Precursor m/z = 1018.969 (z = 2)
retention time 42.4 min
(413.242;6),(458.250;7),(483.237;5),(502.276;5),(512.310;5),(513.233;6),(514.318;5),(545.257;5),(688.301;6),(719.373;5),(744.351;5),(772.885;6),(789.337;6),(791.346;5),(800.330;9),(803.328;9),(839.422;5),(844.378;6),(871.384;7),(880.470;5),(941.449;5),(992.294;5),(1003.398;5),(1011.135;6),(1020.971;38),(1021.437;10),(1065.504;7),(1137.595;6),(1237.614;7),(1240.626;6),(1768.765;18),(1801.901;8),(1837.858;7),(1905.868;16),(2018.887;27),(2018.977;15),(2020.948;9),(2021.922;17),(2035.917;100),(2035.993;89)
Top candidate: ILDAVPAGHDFTPLM[Oxidation]TC[Carbamidomethyl]Y, 0.55; none of these, 0.45
Peak labels: {"b4": 413.24, "b5": 512.31, "y6": 800.33, "b16-H2O(2+)": 839.42, "b12": 1237.61, "b17-H2O": 1837.86, "y17-H2O": 1905.87}

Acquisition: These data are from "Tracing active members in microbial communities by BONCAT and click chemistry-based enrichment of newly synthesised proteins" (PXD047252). The study's record names Saccharomyces cerevisiae and Escherichia coli str. K-12 substr. W3110. Conditions of this sample: extract: newly synthesised protein eluate (amino acid-blocked streptavidin beads). Peptides were produced with trypsin as the protease. Note that the instrument was Bruker Daltonics timsTOF series.